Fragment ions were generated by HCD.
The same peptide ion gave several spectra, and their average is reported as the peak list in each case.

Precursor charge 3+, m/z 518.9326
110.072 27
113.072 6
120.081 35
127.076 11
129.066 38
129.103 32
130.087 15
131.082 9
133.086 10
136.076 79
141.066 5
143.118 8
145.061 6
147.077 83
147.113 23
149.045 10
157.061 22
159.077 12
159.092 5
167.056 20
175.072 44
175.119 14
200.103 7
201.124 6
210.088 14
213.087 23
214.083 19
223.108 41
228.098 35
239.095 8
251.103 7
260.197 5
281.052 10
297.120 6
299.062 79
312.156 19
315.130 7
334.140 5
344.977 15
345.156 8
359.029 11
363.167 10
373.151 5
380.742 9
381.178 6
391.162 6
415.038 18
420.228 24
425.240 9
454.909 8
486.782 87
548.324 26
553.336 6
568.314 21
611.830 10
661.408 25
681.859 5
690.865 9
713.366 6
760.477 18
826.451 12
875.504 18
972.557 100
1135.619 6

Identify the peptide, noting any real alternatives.
SSGTSYPDVLKC[Carbamidomethyl]LK (very strong, 99%)

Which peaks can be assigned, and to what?
972.557 y(8); 486.782 y(8)^2+; 147.077 a(2); 136.076 imm(Y); 175.072 b(2); 223.108 SY-CO internal; 129.103 y(1)-H2O; 548.324 y(4); 661.408 y(5); 420.228 y(3); 147.113 y(1); 213.087 PD internal; 157.061 b(2)-H2O; 568.314 y(9)^2+; 312.156 PDV internal; 214.083 b(3)-H2O; 760.477 y(6); 875.504 y(7); 130.087 y(1)-NH3; 159.077 GT internal; 611.830 y(10)^2+; 425.240 PDVL internal; 131.082 GT-CO internal; 690.865 y(12)^2+; 380.742 y(6)^2+; 251.103 SY internal; 315.130 b(4)-H2O; 713.366 PDVLKC[Carbamidomethyl] internal; 145.061 SG internal; 553.336 PDVLK internal; 1135.619 y(9); 260.197 y(2); 141.066 GT-H2O internal; 681.859 y(12)-H2O^2+

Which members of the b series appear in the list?
b2.

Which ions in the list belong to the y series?
y1, y2, y3, y4, y5, y6, y7, y8, y9, y10 and y12.

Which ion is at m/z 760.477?
The identity of the m/z 760.477 peak is y(6): the last 6 residues (VLKCLK), charge 1+.

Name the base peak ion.
m/z 972.557 is assigned as y(8), that is, the last 8 residues (PDVLKCLK), charge 1+.